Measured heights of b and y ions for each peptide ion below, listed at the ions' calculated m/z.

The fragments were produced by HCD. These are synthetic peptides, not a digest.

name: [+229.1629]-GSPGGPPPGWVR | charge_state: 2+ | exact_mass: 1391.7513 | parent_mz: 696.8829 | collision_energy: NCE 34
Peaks
175.119 66 y1
274.187 7 y2
287.192 32 b1
374.224 100 b2
404.727 5 y7²⁺
460.267 2 y3
510.275 5 y10²⁺
528.298 12 b4
585.319 86 b5
614.341 10 y5
682.372 29 b6
711.394 15 y6
779.425 5 b7
808.446 23 y7
865.468 10 y8
922.489 8 y9
933.499 21 b9
1019.542 69 y10
1106.574 11 y11
1119.578 11 b10
1218.647 11 b11

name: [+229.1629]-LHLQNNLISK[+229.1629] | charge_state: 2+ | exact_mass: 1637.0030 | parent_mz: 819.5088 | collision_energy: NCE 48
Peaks
343.254 100 b1
376.276 20 y1
418.253 2 b5²⁺
463.308 32 y2
480.313 72 b2
576.392 11 y3
593.397 17 b3
689.476 4 y4
721.456 4 b4
803.519 3 y5
835.499 5 b5
917.562 2 y6
949.542 8 b6
1045.620 1 y7
1062.626 2 b7

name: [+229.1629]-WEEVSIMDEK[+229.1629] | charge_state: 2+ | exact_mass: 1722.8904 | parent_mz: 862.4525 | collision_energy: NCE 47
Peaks
376.276 50 y1
416.250 56 b1
505.318 49 y2
545.292 83 b2
620.345 11 y3
674.335 100 b3
751.386 12 y4
773.403 26 b4
860.435 19 b5
951.502 6 y6

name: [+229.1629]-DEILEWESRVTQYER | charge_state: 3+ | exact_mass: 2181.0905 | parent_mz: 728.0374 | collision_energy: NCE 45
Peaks
175.119 89 y1
304.162 7 y2
345.197 44 b1
467.225 8 y3
474.240 100 b2
476.254 3 y7²⁺
519.770 19 y8²⁺
587.324 71 b3
595.283 7 y4
677.331 7 y10²⁺
694.356 4 b9²⁺
696.331 20 y5
700.408 36 b4
795.400 15 y6
798.394 2 y12²⁺
829.450 35 b5
858.444 4 b12²⁺
919.458 3 y14²⁺
1004.497 2 b14²⁺
1015.530 4 b6
1144.572 2 b7

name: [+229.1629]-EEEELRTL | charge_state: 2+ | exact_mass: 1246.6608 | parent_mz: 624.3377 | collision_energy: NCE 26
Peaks
233.150 10 y2
359.213 6 b1
488.255 13 b2
502.335 76 y4
508.267 50 b6²⁺
558.790 22 b7²⁺
617.298 18 b3
631.377 12 y5
746.341 100 b4
760.420 6 y6
859.425 6 b5
889.463 6 y7

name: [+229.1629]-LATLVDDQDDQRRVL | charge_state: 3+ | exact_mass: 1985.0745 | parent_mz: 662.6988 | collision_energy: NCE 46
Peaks
132.102 8 y1
231.170 11 y2
336.219 47 y5²⁺
343.254 46 b1
387.271 19 y3
393.733 15 y6²⁺
414.291 58 b2
451.246 1 y7²⁺
515.339 100 b3
543.373 1 y4
572.789 8 y9²⁺
628.423 44 b4
671.431 6 y5
679.837 1 y11²⁺
727.492 5 b5
786.458 1 y6
842.518 6 b6
957.545 4 b7

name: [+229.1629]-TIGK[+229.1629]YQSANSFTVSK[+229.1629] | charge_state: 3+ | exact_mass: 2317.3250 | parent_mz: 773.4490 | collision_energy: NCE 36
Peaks
331.218 46 b1
332.216 5 y4²⁺
376.276 50 y1
429.794 19 b4²⁺
444.302 23 b2
463.308 100 y2
501.323 7 b3
511.326 18 b5²⁺
562.376 40 y3
575.355 44 b6²⁺
618.871 39 b7²⁺
654.390 27 b8²⁺
663.424 55 y4
711.411 51 b9²⁺
754.927 39 b10²⁺
810.492 21 y5
828.461 15 b11²⁺
858.581 6 b4
878.985 20 b12²⁺
897.524 18 y6
909.512 2 y12²⁺
928.520 7 b13²⁺
938.022 11 y13²⁺
972.036 4 b14²⁺
994.565 12 y14²⁺
1011.567 13 y7
1021.645 3 b5
1082.604 43 y8
1149.703 4 b6
1169.636 10 y9
1236.735 2 b7
1297.695 3 y10
1307.772 2 b8
1460.758 1 y11

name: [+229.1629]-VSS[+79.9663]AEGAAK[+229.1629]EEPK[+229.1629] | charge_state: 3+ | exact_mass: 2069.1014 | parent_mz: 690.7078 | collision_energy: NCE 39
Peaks
329.239 55 b1
376.276 30 y1
416.271 18 b2
473.328 100 y2
544.839 13 y5²⁺
580.358 27 y6²⁺
602.371 21 y3
615.877 8 y7²⁺
644.387 39 y8²⁺
670.355 9 b9²⁺
708.909 15 y9²⁺
731.414 16 y4
744.427 35 y10²⁺

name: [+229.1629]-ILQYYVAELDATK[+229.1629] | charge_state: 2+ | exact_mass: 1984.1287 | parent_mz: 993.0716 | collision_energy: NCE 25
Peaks
343.254 50 b1
456.338 25 b2
548.361 100 y3
584.397 50 b3
747.460 50 b4
910.524 25 b5
976.551 50 y7
1009.592 50 b6
1075.620 25 y8
1238.683 25 y9
1401.746 25 y10
1437.783 50 b10

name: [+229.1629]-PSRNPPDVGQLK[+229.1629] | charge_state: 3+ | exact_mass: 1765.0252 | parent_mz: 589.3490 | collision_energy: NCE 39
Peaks
285.682 32 b3²⁺
342.703 36 b4²⁺
376.276 41 y1
391.230 7 b5²⁺
414.255 4 b2
439.756 5 b6²⁺
489.360 25 y2
493.298 3 y7²⁺
497.269 100 b7²⁺
541.824 15 y8²⁺
546.804 4 b8²⁺
570.356 6 b3
575.314 5 b9²⁺
617.418 7 y3
639.344 13 b10²⁺
674.440 24 y4
676.896 1 y10²⁺
684.399 7 b4
695.886 2 b11²⁺
773.508 31 y5
888.535 4 y6
985.588 6 y7
993.531 8 b7
1082.641 8 y8
1149.621 1 b9
1196.684 1 y9
1277.680 1 b10

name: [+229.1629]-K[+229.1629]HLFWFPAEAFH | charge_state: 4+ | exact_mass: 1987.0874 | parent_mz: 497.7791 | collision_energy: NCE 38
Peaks
156.077 80 y1
279.862 2 b3³⁺
294.218 5 b1²⁺
303.145 17 y2
328.885 2 b4³⁺
336.161 16 y6²⁺
362.747 51 b2²⁺
374.182 9 y3
390.911 5 b5³⁺
419.289 82 b3²⁺
439.934 8 b6³⁺
492.823 100 b4²⁺
503.225 9 y4
574.262 14 y5
585.863 22 b5²⁺
587.428 3 b1
659.397 5 b6²⁺
671.315 23 y6
724.487 2 b2
818.383 1 y7
984.639 1 b4